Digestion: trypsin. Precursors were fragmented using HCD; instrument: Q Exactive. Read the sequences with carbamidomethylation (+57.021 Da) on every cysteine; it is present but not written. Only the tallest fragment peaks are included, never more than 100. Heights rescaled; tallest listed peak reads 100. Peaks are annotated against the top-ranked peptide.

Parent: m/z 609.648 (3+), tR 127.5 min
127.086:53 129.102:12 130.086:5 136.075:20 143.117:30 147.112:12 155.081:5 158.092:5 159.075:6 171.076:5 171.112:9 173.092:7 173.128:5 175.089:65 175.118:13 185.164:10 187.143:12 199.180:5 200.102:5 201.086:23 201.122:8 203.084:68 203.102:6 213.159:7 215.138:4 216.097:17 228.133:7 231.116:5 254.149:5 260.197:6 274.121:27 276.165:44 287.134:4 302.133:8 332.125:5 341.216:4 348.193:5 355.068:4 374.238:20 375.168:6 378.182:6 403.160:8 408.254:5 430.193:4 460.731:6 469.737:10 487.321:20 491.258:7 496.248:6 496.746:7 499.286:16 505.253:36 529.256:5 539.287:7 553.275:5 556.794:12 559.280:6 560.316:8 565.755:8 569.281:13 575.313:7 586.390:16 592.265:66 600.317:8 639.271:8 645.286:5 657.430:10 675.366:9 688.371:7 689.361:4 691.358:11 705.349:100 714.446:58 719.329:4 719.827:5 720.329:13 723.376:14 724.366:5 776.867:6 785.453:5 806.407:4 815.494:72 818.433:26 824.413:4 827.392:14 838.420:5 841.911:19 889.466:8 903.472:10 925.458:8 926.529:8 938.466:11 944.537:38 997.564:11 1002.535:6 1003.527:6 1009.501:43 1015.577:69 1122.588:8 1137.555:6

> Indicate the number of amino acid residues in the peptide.
Number of residues: 17.

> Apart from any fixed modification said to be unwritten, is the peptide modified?
No.

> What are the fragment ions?
158.092 (y_1-17) | 173.128 (a_2) | 175.118 (y_1) | 201.122 (b_2) | 276.165 (y_2) | 287.134 (internal TNA) | 430.193 (internal ISND) | 460.731 (b_9-18(2+)) | 469.737 (b_9(2+)) | 496.248 (b_10-18(2+)) | 496.746 (b_10-17(2+)) | 505.253 (b_10(2+)) | 553.275 (b_5) | 592.265 (y_5) | 600.317 (y_11-18(2+)) | 705.349 (y_6) | 723.376 (b_7) | 806.407 (b_8-18) | 818.433 (y_7) | 824.413 (b_8) | 889.466 (y_8) | 938.466 (b_9) | 1009.501 (b_10) | 1122.588 (b_11)

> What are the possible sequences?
{"SLHSQGITNAIISNDTR": 0.99}

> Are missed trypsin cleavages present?
Count: 0.

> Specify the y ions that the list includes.
y1, y2, y5, y6, y7 and y8.